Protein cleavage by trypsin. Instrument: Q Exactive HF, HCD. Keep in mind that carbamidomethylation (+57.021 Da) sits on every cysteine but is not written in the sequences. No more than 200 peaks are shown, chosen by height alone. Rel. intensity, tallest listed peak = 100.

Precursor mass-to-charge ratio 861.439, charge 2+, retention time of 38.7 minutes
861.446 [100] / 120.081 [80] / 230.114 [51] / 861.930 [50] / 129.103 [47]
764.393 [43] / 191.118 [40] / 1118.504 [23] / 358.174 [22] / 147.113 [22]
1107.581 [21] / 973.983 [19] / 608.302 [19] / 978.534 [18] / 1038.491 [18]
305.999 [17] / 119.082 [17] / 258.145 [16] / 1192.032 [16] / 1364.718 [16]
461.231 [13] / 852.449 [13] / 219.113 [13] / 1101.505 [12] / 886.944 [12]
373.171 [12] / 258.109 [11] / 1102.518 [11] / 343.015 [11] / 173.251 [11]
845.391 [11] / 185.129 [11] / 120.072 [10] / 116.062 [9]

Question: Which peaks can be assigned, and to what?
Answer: y1 (147.113), y4 (461.231), y5 (608.302), y7 (764.393), y9 (978.534), y10 (1107.581), y12 (1364.718), b2 (230.114), b3 (358.174), b7 (845.391), y1-H2O (129.103), y2-H2O (258.145), y3-NH3 (373.171), prec-H2O++ (852.449), prec++ (861.446), internal FA-CO (191.118), internal FA (219.113), internal QE (258.109), imm. F (120.081)

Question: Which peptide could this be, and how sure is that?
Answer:
* TQQEKETIGVFANEK | 0.99

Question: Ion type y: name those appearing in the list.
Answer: y1, y4, y5, y7, y9, y10 and y12.